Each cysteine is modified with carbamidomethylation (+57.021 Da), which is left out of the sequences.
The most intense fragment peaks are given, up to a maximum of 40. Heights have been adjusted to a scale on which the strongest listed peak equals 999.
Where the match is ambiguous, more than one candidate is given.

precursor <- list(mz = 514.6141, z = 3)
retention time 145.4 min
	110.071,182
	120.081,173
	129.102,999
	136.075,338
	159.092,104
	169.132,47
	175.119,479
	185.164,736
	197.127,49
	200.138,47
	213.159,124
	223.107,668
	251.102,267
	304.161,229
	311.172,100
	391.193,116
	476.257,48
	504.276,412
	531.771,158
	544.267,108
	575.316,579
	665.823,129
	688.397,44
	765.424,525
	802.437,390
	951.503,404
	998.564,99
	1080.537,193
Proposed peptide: SSAANIPVNLALSER
Confidence in the match: high, 99%
Mods: none | Chemical formula: C65H112N20O23 | Theoretical neutral mass: 1540.8209 Da | Backbone bonds with an ion: 8 of 14 | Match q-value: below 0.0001 | Organism: Pseudomonas putida | Residues whose order the peaks leave open: S1-I6, P7-V8
Peak annotations:
  575.316 y5
  175.119 y1
  504.276 y4
  802.437 y7
  304.161 y2
  391.193 y3
  544.267 b6
  311.172 internal-PVN
  998.564 y9
  688.397 y6

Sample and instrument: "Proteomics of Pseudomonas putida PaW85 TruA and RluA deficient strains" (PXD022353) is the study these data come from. The origin of the sample is Pseudomonas putida KT2440. The sample: strain: PaW85 (KT2440 isogenic); material: whole cells; genotype: rluA deletion; medium: M9 glucose + casamino acids; time: mid-log phase. Protein digestion was performed with trypsin. Measurements were performed with LTQ Orbitrap XL as the instrument.